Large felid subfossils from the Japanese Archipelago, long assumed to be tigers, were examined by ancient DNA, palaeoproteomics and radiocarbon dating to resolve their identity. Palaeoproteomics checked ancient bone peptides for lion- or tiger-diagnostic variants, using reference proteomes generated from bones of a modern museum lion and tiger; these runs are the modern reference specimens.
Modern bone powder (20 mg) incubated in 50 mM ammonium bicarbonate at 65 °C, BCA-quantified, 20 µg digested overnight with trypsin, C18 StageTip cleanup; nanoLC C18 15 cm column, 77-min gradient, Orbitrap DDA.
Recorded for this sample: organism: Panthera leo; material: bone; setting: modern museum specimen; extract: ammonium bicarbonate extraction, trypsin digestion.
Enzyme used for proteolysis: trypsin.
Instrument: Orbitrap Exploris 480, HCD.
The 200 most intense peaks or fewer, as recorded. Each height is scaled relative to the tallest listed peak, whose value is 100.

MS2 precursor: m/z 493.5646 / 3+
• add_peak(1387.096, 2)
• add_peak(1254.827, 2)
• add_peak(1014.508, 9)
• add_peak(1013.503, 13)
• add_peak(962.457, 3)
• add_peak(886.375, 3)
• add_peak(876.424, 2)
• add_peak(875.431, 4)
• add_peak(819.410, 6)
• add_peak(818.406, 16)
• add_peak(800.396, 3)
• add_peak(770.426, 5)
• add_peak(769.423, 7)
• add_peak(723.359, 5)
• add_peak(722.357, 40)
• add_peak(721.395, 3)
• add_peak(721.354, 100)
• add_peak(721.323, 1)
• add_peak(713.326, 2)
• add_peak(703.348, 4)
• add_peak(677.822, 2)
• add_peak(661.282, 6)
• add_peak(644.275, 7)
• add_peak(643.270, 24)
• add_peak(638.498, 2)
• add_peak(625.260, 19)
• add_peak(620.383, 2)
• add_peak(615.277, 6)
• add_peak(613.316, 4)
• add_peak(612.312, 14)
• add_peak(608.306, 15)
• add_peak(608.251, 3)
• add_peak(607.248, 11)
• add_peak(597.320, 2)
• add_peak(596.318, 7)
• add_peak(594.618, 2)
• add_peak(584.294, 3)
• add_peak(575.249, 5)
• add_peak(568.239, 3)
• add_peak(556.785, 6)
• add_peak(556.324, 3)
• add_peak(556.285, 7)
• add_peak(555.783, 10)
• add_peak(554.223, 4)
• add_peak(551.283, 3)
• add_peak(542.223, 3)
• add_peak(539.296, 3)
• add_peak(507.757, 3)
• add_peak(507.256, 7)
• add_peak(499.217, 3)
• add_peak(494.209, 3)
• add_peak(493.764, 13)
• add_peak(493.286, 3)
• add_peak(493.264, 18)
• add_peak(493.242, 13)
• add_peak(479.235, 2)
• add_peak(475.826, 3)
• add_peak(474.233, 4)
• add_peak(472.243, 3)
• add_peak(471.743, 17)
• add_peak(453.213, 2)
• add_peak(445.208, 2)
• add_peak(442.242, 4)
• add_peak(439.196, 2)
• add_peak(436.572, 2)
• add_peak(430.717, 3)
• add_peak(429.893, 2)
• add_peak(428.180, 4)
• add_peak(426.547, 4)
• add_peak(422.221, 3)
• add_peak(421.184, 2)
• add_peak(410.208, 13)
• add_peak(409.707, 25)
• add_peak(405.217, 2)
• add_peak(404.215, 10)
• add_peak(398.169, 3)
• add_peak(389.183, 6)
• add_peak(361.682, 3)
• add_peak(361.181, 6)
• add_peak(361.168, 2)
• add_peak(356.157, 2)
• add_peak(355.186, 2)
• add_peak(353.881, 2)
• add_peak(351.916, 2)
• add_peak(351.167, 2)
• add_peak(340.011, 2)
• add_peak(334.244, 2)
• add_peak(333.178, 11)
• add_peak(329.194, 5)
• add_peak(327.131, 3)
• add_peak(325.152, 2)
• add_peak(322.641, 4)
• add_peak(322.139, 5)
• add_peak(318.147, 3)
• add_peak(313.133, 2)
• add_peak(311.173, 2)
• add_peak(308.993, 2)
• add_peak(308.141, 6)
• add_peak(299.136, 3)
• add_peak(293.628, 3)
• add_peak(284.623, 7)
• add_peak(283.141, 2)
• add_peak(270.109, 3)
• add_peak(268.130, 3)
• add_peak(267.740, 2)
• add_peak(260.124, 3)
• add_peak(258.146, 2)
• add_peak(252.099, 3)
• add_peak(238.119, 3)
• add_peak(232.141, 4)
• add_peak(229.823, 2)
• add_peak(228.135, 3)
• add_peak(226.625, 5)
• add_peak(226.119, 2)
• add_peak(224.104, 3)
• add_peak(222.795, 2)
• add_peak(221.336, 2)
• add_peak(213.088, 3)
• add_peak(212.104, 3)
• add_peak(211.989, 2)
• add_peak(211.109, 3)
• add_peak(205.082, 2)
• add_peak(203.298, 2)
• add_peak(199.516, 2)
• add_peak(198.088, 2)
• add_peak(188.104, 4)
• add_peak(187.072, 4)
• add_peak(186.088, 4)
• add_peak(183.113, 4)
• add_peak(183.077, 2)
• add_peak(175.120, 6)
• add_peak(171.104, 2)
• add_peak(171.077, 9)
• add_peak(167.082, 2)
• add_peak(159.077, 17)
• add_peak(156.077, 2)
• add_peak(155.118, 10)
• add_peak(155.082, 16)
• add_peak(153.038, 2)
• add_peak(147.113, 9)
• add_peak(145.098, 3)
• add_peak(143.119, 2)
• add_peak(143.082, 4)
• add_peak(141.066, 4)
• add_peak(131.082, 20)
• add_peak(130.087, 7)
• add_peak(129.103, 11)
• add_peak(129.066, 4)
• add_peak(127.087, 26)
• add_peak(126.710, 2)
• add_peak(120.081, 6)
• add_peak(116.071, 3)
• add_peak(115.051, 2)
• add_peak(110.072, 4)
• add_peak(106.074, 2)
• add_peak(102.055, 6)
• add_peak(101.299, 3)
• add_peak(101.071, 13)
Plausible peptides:
- TGETGASGPP[Oxidation]GFAGEK	probable, 90%
Molecular formula: C62H95N17O25; Monoisotopic mass: 1477.6685 Da; Error: +2.3 ppm; Bond coverage: 10 of 15; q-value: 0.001
Explained peaks: y1 (147.11) | y3 (333.18) | y4 (404.22) | y5 (551.28) | y6 (608.31) | y7 (721.35) | y7^2 (361.18) | y8 (818.41) | y8^2 (409.71) | y9 (875.43) | y10 (962.46) | b2 (159.08) | b8 (661.28) | y1-18 (129.10) | y1-17 (130.09) | y2-18 (258.15) | y7-18 (703.35) | y8-18 (800.40) | b2-18 (141.07) | b3-18 (270.11) | b5-18 (428.18) | b6-18 (499.22) | b8-18 (643.27) | a2 (131.08) | a3 (260.12) | int. GA-28 (101.07) | int. GP-28 (127.09) | int. GA (129.07) | int. P[Oxidation]G-28 (143.08) | int. GP (155.08) | int. P[Oxidation]G (171.08) | int. PP[Oxidation]-28 (183.11) | int. GE (187.07) | int. PP[Oxidation] (211.11) | int. GPP[Oxidation] (268.13) | int. P[Oxidation]GF (318.15) | int. GPP[Oxidation]G (325.15) | int. P[Oxidation]GFA (389.18) | int. P[Oxidation]GFAGE (575.25) | Imm-E (102.06) | Imm-F (120.08) | y7^2 iso1 (361.68) | y4 iso1 (405.22) | y8^2 iso1 (410.21) | b8-18 iso1 (644.28) | y7 iso1 (722.36) | y7 iso2 (723.36) | y8 iso1 (819.41)